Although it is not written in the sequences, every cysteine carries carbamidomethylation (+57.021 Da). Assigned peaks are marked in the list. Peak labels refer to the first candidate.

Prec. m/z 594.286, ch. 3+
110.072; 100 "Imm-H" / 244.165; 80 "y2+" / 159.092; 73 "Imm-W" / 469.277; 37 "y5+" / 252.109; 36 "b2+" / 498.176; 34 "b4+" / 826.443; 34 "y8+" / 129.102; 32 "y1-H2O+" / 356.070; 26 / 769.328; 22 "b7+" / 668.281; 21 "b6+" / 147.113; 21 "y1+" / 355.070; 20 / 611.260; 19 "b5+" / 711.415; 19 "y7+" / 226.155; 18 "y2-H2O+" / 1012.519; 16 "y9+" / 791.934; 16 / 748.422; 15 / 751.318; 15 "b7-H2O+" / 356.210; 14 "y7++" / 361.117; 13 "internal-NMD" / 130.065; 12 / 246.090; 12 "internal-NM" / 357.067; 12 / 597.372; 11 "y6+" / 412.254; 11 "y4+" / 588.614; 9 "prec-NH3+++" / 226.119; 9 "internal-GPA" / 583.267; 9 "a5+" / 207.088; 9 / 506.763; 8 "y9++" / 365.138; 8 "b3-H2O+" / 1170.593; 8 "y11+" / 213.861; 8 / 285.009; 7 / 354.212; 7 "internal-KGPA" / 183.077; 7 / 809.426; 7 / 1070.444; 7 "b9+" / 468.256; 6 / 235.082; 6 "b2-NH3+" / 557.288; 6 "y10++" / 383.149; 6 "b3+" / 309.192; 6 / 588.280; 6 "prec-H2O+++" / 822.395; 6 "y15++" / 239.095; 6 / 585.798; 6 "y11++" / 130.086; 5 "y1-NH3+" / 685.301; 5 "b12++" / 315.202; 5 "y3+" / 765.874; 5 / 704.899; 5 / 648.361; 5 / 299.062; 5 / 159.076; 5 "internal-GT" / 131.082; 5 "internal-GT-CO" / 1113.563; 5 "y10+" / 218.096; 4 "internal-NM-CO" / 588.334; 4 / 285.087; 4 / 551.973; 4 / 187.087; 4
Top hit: HNMDIGTWDNKGPAPK - secure
Elemental formula: C77H117N23O24S
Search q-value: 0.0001
Taxon: Mus musculus
Precursor neutral mass: 1779.836 Da

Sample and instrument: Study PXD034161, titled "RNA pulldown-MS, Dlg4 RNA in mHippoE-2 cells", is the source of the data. Sample species: Mus musculus. Recorded for this sample: strain: mHippoE-2; material: hippocampal cell line lysate; extract: RNA pulldown, streptavidin-agarose, biotin elution. Peptides were produced with trypsin as the protease. Spectrometer: Q Exactive HF.